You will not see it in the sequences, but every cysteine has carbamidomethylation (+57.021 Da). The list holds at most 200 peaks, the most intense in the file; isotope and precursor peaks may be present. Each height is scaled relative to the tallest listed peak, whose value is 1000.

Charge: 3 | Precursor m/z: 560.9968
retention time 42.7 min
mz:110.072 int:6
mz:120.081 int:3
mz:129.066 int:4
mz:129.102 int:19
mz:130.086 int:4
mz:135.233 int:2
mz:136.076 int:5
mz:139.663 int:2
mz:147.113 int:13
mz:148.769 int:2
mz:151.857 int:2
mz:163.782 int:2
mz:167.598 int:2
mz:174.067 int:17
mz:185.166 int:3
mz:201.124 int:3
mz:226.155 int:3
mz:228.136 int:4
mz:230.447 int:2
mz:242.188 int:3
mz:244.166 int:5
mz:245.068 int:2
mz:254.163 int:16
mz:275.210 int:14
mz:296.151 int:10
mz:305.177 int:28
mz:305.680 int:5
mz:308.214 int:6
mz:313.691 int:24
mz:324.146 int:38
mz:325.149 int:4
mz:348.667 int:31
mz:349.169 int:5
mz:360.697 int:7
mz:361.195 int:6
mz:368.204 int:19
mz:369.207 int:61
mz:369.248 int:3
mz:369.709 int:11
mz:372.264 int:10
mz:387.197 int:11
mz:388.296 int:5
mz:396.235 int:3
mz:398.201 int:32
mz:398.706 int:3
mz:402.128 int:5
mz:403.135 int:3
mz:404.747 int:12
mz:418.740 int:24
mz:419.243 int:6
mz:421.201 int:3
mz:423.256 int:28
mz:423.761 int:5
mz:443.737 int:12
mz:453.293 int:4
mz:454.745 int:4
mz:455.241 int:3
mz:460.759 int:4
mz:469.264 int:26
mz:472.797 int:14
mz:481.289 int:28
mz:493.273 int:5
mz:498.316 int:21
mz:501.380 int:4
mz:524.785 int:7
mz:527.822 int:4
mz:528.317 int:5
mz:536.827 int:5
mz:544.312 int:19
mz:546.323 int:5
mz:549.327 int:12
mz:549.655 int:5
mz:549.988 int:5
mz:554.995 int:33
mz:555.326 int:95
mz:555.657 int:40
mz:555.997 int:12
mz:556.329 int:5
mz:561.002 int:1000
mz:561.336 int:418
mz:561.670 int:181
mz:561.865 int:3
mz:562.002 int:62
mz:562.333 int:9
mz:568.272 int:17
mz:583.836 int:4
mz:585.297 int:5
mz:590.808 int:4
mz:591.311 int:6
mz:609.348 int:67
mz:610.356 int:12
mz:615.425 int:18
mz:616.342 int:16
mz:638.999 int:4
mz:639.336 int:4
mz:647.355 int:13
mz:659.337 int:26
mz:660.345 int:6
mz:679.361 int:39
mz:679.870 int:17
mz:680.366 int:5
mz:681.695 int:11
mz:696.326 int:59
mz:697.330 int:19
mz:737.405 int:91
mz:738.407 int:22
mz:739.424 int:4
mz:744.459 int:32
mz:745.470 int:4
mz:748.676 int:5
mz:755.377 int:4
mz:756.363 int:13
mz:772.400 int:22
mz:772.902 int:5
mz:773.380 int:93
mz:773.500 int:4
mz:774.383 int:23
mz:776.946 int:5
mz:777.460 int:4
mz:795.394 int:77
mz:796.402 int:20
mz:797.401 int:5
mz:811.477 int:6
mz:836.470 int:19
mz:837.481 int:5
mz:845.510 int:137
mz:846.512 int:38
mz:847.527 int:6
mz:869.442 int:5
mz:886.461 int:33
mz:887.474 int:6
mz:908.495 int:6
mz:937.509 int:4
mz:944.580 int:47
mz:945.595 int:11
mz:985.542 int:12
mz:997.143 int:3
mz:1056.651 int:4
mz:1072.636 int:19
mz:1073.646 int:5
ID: RPNLQQVTENLIKK, firm, 99%
Modified residues: none
Chemical formula: C73H129N23O22
Calculated monoisotopic mass: 1679.9683 Da
Precursor error: +0.2 ppm
Organism: Homo sapiens
Order not fixed by the main ion series: R1-P2
Peak identities: 129.102 [y1-H2O], 130.086 [y1-NH3], 147.113 [y1], 201.124 [internal VT], 228.136 [internal NL], 242.188 [internal IK], 254.163 [b2], 275.210 [y2], 305.177 [b5(2+)], 305.680 [b5(2+) isotope], 308.214 [y5(2+)], 360.697 [b6-NH3(2+)], 361.195 [b6-NH3(2+) isotope], 368.204 [b3], 369.207 [b6(2+)], 369.709 [b6(2+) isotope], 388.296 [y3], 418.740 [b7(2+)], 419.243 [b7(2+) isotope], 423.256 [y7(2+)], 423.761 [y7(2+) isotope], 453.293 [a4], 460.759 [b8-NH3(2+)], 469.264 [b8(2+)], 472.797 [y8(2+)], 481.289 [b4], 501.380 [y4], 524.785 [b9-H2O(2+)], 527.822 [y9-H2O(2+)], 528.317 [y9-NH3(2+)], 536.827 [y9(2+)], 554.995 [p-H2O(3+)], 555.326 [p-NH3(3+)], 555.657 [p-NH3(3+) isotope], 561.002 [p(3+)], 561.336 [p(3+) isotope], 561.670 [p(3+) 2nd isotope], 562.002 [p(3+) 3rd isotope], 590.808 [b10(2+)], 609.348 [b5], 610.356 [b5 isotope], 615.425 [y5], 647.355 [b11(2+)], 737.405 [b6], 738.407 [b6 isotope], 744.459 [y6], 836.470 [b7], 845.510 [y7], 846.512 [y7 isotope], 937.509 [b8], 944.580 [y8], 1072.636 [y9], 1073.646 [y9 isotope]

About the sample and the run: The sample is from Homo sapiens. enzyme=trypsin. The fragmentation method was HCD.